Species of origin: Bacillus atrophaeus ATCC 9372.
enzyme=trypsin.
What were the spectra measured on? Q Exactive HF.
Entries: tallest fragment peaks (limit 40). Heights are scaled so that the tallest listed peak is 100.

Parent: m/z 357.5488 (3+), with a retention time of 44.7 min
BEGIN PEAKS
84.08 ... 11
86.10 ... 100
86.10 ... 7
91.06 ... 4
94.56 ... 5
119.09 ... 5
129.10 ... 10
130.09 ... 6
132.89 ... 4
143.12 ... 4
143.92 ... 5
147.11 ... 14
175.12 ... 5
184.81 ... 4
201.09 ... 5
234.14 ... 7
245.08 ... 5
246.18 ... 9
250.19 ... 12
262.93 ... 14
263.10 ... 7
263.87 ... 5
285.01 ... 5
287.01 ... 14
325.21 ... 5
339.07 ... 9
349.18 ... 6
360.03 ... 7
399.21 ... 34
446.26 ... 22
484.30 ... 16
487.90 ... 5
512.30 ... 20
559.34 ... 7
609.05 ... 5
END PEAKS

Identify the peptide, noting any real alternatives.
RGANILAEVK, 99%

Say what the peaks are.
84.08: imm. K-NH3, 86.10: imm. L/I, 129.10: y1-H2O, 130.09: y1-NH3, 147.11: y1, 201.09: int(AE), 246.18: y2, 399.21: b4, 446.26: y4, 484.30: a5, 512.30: b5, 559.34: y5

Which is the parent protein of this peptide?
3-oxoacyl-(Acyl-carrier-protein) synthase 2 (BATR1942_00925, A0ABM5LTI8), residues 236 to 245.

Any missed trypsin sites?
The sequence shows 1: after R1.